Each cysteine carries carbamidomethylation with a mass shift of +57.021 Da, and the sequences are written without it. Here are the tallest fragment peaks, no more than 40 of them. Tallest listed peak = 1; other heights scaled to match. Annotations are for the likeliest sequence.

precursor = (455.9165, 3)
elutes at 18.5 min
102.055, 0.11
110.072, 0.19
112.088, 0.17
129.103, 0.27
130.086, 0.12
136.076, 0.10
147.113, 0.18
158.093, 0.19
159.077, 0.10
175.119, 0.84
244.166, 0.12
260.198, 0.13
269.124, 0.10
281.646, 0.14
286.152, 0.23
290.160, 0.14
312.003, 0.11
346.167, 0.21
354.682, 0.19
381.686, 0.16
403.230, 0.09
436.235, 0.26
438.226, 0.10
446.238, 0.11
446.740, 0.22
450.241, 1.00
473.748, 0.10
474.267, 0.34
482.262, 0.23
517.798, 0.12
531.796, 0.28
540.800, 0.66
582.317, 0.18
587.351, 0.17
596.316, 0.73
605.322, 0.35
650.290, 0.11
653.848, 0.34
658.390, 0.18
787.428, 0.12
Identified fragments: 175.119 y1 +R | 403.230 y3 +VE | 474.267 y4 +A | 587.351 y5 +L | 658.390 y6 +A | 787.428 y7 +E | 540.800 y9^2 +HR | 605.322 y10^2 +E | 286.152 b2 +RE | 290.160 b4^2 +HR | 354.682 b5^2 +E | 446.740 b7^2 +AL | 482.262 b8^2 +A | 531.796 b9^2 +V | 596.316 b10^2 +E | 158.093 y1-NH3 | 269.124 b2-NH3 | 281.646 b4-NH3^2 | 346.167 b5-NH3^2 | 381.686 b6-NH3^2 | 438.226 b7-NH3^2 | 473.748 b8-NH3^2 | 450.241 precursor-NH3^3 | 102.055 imm. E | 110.072 imm. H | 112.088 imm. R-NH3
Assignment: REHREALAVER, 0.99
Modified residues: none; Chemical formula: C56H96N22O18; Calculated mass: 1364.7273 Da; Matched intensity: 76%; Cleavages seen: 9 of 10; Protein: Lon protease homolog, mitochondrial (Lonp1, Q8CGK3); Organism: Mus musculus; Order taken from the database: H3-R4

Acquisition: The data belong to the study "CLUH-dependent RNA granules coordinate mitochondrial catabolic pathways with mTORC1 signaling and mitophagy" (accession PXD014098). This sample is of Mus musculus origin. Experimental condition: material: primary hepatocytes; genotype: liver-specific Cluh knockout. Proteins were subjected to digestion with trypsin. The instrument in this experiment was Q Exactive; ions were fragmented by HCD.